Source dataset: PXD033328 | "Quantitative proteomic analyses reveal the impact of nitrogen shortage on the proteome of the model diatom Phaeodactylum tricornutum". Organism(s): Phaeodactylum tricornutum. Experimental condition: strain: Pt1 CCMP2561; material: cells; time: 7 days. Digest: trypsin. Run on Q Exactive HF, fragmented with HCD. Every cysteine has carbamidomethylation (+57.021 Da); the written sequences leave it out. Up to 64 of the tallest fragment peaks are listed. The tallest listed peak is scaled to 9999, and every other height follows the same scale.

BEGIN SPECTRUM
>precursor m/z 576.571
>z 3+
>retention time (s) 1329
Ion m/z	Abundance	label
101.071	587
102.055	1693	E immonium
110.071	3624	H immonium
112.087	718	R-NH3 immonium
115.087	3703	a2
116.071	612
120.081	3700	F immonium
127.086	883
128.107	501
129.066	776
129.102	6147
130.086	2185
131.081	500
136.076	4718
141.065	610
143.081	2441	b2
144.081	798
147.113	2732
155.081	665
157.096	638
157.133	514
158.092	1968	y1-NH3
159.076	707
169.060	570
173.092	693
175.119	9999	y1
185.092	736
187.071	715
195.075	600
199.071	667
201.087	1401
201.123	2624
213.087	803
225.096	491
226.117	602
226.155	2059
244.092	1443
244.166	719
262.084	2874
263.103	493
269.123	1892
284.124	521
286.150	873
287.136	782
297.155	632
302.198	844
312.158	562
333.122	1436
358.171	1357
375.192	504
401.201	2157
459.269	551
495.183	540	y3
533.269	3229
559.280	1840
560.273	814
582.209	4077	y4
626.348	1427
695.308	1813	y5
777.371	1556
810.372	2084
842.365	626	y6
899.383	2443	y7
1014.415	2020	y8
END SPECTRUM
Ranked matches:
#1 AAEM[Oxidation]ASHDGFLSCCR (very high, 99%)
Calculated mass: 1726.6862 Da | Backbone bonds with an ion: 8 of 14 | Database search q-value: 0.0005